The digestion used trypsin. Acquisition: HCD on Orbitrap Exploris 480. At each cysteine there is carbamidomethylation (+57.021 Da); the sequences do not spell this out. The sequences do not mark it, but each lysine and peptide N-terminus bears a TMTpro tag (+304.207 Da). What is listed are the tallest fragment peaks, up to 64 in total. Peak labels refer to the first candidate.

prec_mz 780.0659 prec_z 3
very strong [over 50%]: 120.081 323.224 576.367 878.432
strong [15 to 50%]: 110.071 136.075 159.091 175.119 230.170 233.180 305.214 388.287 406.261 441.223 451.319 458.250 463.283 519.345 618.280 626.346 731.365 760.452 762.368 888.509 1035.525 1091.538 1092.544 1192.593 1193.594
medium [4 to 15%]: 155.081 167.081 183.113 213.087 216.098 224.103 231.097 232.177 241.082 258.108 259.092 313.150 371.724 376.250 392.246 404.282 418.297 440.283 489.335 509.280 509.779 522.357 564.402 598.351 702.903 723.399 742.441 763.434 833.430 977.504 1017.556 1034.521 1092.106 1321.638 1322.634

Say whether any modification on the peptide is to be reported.
Negative.

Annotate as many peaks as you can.
120.08 -> immonium F, 155.08 -> internal GP, 159.09 -> immonium W, 175.12 -> y1, 213.09 -> internal ET-18, 216.10 -> internal SQ, 231.10 -> internal ET, 241.08 -> internal EE-18, 258.11 -> internal QE, 259.09 -> internal EE, 305.21 -> tag ion, 313.15 -> internal PSQ, 406.26 -> b1, 441.22 -> y3-17, 458.25 -> y3, 519.35 -> b2, 576.37 -> b3, 618.28 -> y4, 731.37 -> y5, 742.44 -> b5-18, 760.45 -> b5, 878.43 -> y6, 888.51 -> b6, 977.50 -> y7, 1017.56 -> b7, 1034.52 -> y8, 1091.54 -> y9, 1192.59 -> y10, 1193.59 -> y10 M+1, 1321.64 -> y11

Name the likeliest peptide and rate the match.
TLGPSQEETGGVFLCPWR
Probability correct: 99%
Other possibilities: none found

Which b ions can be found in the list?
b1, b2, b3, b5, b6 and b7.

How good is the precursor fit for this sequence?
Calculation gives m/z 780.0655, hence an error of +0.5 ppm.

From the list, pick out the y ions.
y1, y3, y4, y5, y6, y7, y8, y9, y10 and y11.

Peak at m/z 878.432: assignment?
At m/z 878.432 the ion is y6, which denotes the last 6 residues (FLCPWR), charge 1+.